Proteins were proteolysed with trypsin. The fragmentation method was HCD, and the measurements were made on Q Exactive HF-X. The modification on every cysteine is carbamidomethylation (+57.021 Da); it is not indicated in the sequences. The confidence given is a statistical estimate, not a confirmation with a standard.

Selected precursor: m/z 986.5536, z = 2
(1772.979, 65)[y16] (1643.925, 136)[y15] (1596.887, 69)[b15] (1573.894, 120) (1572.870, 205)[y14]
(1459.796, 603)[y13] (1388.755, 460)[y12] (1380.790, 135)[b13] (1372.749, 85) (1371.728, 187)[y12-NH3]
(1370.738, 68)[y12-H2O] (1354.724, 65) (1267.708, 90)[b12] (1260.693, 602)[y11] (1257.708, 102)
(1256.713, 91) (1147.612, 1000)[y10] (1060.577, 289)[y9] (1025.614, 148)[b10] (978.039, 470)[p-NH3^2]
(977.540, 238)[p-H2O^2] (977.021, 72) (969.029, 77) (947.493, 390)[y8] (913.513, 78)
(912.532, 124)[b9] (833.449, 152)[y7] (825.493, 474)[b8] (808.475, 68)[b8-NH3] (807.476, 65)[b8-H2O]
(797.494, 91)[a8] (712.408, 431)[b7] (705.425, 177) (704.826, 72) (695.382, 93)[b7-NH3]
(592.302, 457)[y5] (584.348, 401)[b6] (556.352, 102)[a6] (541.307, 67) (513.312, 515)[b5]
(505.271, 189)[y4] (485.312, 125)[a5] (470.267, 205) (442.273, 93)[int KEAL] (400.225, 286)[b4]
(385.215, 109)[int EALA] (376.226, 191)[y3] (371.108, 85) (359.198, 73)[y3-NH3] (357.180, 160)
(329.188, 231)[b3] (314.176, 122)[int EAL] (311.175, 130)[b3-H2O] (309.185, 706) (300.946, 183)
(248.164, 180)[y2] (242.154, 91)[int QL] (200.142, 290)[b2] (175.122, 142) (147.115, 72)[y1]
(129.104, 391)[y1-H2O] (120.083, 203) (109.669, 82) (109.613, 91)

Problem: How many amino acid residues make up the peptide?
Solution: Residue count: 18.

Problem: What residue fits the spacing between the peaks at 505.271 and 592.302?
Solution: The gap comes to 87.031. The residue that fits is serine (S), residue mass 87.032.

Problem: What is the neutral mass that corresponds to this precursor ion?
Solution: From (m/z − 1.00728) × 2 we get 1971.093 Da.

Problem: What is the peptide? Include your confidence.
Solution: AKEALAQLSLNQLSEQTK (confident, 99%)

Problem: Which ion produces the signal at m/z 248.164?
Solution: The ion at m/z 248.164 is y2, corresponding to the last 2 residues (TK), charge 1+.

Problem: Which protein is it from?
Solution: RNA-binding transcriptional accessory protein (CKN69_05935, A0A2R8A344, Carnobacterium divergens), residues 594 to 611; the same sequence is also encoded elsewhere (other genes: 1).

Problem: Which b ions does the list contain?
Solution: b2, b3, b4, b5, b6, b7, b8, b9, b10, b12, b13 and b15.

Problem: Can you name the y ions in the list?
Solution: y1, y2, y3, y4, y5, y7, y8, y9, y10, y11, y12, y13, y14, y15 and y16.